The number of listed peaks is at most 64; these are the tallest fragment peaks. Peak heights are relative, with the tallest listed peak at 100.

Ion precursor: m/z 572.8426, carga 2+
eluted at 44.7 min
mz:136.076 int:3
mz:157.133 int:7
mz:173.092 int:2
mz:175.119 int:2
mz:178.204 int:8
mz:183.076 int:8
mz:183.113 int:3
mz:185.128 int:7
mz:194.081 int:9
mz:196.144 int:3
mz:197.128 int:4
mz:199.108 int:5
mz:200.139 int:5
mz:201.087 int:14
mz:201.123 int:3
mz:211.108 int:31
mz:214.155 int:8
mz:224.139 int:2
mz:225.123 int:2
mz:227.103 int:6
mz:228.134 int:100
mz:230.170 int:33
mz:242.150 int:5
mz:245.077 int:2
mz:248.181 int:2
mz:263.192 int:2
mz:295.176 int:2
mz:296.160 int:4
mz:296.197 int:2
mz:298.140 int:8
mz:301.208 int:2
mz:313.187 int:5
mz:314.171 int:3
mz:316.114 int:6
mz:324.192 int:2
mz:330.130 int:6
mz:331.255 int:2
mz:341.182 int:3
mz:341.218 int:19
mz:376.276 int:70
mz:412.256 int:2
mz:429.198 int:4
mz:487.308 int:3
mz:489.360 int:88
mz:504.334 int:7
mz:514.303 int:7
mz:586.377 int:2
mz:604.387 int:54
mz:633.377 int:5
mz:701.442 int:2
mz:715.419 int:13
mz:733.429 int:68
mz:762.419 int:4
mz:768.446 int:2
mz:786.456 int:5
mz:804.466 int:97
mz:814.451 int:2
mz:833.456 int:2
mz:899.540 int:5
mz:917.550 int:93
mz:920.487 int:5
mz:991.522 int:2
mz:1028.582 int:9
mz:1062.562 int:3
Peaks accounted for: 376.28 y1+ +K(+229.16), 489.36 y2+ +L, 604.39 y3+ +D, 733.43 y4+ +E, 804.47 y5+ +A, 917.55 y6+ +L, 228.13 b2+ +VQ, 341.22 b3+ +L, 412.26 b4+ +A, 586.38 y3-H2O+, 715.42 y4-H2O+, 786.46 y5-H2O+, 899.54 y6-H2O+, 1028.58 y7-NH3+, 514.30 y7-H2O++, 211.11 b2-NH3+, 324.19 b3-NH3+, 200.14 a2+, 157.13 LA-CO internal, 173.09 AE-CO internal, 183.08 AE-H2O internal, 185.13 LA internal, 201.09 AE internal, 214.16 QL-CO internal, 242.15 QL internal, 245.08 ED internal, 296.16 LAE-H2O internal, 313.19 QLA internal, 314.17 LAE internal, 316.11 AED internal, 429.20 LAED internal, 230.17 cleaved tag
Ranking:
* VQLAEDLK(+229.16) | 99%
Modifications: a TMT 6/10/11-plex tag on K8
Formula: C48[13C]4H90N11[15N]O16
Calculated monoisotopic mass: 1143.6702 Da
Mass error: +0.4 ppm
Explained intensity: 87%
Bonds covered: 6 of 7
Observed mass: 1143.671 Da

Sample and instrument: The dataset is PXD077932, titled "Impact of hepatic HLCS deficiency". Organism: Mus musculus. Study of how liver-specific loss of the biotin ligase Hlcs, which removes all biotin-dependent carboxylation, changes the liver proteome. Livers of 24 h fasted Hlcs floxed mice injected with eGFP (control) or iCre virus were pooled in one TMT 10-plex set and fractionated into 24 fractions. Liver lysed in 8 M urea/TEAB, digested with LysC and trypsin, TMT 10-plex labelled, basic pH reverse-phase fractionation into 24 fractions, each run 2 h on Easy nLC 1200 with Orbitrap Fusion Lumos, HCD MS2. Experimental condition: run type: fraction series; material: liver; genotype: Hlcs floxed; time: 24 h fasted; tmt mix: eGFP-injected control and iCre-injected Hlcs liver knockout; fraction: 23. Protease used: trypsin. Note that the data were acquired on Orbitrap Fusion Lumos with HCD fragmentation.